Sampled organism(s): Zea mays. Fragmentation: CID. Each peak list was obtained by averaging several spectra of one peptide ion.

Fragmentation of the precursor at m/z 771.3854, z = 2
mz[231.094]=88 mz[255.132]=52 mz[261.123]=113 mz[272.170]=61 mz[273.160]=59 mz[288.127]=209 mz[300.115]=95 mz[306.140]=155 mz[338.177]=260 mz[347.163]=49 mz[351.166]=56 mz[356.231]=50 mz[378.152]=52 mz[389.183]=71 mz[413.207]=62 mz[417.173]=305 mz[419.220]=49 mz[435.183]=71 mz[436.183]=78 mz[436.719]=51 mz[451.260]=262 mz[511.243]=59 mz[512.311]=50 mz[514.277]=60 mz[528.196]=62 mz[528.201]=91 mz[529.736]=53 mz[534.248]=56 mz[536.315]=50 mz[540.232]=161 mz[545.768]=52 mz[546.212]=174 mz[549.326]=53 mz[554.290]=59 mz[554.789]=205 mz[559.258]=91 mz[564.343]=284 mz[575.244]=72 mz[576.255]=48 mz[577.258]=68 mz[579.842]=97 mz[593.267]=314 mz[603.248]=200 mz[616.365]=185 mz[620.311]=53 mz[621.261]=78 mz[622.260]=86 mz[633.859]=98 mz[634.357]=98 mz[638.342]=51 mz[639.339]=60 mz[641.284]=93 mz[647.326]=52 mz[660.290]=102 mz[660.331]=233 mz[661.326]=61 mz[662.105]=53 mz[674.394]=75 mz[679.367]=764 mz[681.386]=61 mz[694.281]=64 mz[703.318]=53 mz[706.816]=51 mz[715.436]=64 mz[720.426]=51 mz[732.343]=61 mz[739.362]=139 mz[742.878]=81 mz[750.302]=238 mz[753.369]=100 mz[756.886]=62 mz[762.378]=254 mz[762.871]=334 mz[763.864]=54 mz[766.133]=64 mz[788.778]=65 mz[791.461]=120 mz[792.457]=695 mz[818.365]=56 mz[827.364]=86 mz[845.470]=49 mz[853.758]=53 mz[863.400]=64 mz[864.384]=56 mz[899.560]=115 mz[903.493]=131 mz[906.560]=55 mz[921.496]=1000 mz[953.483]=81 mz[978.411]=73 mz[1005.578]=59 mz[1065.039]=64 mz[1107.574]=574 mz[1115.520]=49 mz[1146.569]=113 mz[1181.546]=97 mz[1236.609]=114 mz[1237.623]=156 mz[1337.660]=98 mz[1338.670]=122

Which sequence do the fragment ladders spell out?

Precursor neutral mass is 1540.756 Da (m/z 771.3854, charge state 2+).

Starting from water plus a proton (19.018), the y series reads from the C-terminus:
y2 338.177: +319.159 = tentatively R + Y, order unknown
y3 451.260: +113.083 = L/I
y4 564.343: +113.083 = L/I
y5 679.367: +115.024 = D
y6 792.457: +113.090 = L/I
y7 921.496: +129.039 = E
y8 1107.574: +186.078 = W
y9 1236.609: +129.035 = E
y10 1337.660: +101.051 = T
MH+ exceeds the last y ion by 204.10, corresponding to tentatively F + G, order unknown

The b ions, taken from the N-terminus, build up from a proton (1.007):
b 306.140: +305.133 = an unresolved gap
b 435.183: +129.043 = E
b 621.261: +186.078 = W
b 750.302: +129.041 = E
b 863.400: +113.098 = L/I
b 978.411: +115.011 = D

Result: [gap 204.10]TEWELDLL[gap 319.159], incomplete where a mass is shown. Leu and Ile weigh the same, so both are written L.

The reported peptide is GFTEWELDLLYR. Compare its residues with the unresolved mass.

204.10: GF, 204.090 by calculation
319.159: YR, 319.164 by calculation
The peptide's calculated mass is 1540.756 Da.

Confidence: high
Identified fragments: internal TE = 231.094, b3-18 = 288.127, b3 = 306.140, y2 = 338.177, b4-18 = 417.173, b4 = 435.183, y3 = 451.260, y8-17^2 = 545.768, internal TEWE = 546.212, y8^2 = 554.290, y4 = 564.343, a5 = 593.267, b5-18 = 603.248, b5 = 621.261, y10-18^2 = 660.331, y5 = 679.367, y11^2 = 742.878, b6 = 750.302, p-18^2 = 762.378, p-17^2 = 762.871, y6 = 792.457, b7 = 863.400, y7-18 = 903.493, y7 = 921.496, b8 = 978.411, y8 = 1107.574, y9 = 1236.609, y9 M+1 = 1237.623, y10 = 1337.660, y10 M+1 = 1338.670